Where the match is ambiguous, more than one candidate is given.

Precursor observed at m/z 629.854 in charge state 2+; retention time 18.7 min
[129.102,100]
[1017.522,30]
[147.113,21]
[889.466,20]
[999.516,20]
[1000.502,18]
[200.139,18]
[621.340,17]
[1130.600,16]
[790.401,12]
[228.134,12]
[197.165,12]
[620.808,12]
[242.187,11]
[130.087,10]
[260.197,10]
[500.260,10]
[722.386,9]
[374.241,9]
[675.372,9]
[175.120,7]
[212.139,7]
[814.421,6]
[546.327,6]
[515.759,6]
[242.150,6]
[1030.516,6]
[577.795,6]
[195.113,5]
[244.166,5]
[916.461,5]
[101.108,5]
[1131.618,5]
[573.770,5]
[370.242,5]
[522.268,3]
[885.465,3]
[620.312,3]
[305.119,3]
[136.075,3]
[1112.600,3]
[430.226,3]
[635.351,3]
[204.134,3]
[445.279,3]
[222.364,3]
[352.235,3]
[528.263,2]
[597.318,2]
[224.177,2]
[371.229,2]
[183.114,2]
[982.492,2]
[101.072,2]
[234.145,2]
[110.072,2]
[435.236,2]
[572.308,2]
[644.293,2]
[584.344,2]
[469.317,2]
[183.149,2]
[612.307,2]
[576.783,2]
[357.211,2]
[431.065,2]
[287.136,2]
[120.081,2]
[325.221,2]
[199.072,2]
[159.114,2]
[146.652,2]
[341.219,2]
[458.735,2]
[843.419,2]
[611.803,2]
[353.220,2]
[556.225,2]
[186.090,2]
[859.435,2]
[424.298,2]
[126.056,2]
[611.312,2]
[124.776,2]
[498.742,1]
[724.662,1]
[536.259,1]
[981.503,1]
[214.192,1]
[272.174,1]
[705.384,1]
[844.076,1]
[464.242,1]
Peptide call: KIQVDETANIK (99%)
Elemental formula: C54H95N15O19
Calculated monoisotopic mass: 1257.6929 Da
Matched intensity: 70%
Bond coverage: 10 of 10
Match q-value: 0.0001
From protein: Uncharacterized protein (PSYICH_LOCUS1579, A0A9P0CEA1)
Species: Psylliodes chrysocephalus
Observed mass: 1257.693 Da
Labelled peaks: 129.102 = y1-18, 1017.522 = y9, 147.113 = y1, 889.466 = y8, 999.516 = b9, 1000.502 = y9-17, 200.139 = QV-28 internal, 621.340 = precursor-17^2+, 1130.600 = y10, 790.401 = y7, 228.134 = QV internal, 242.187 = b2, 130.087 = y1-17, 260.197 = y2, 500.260 = b9^2+, 374.241 = y3, 675.372 = y6, 814.421 = b7, 546.327 = y5, 242.150 = IQ internal, 101.108 = a1, 370.242 = b3, 885.465 = b8, 1112.600 = b10, 445.279 = y4, 352.235 = b3-18, 224.177 = b2-18, 982.492 = b9-17, 101.072 = immonium Q, 584.344 = b5, 469.317 = b4, 357.211 = y3-17, 287.136 = TAN internal, 341.219 = IQV internal, 353.220 = b3-17, 981.503 = b9-18, 214.192 = a2

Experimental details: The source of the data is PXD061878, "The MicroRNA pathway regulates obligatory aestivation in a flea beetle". The biological material was derived from Psylliodes chrysocephalus. Sample conditions: material: whole body, adult females (pool of 4). Proteins were cut into peptides with trypsin. Acquisition: HCD on Q Exactive.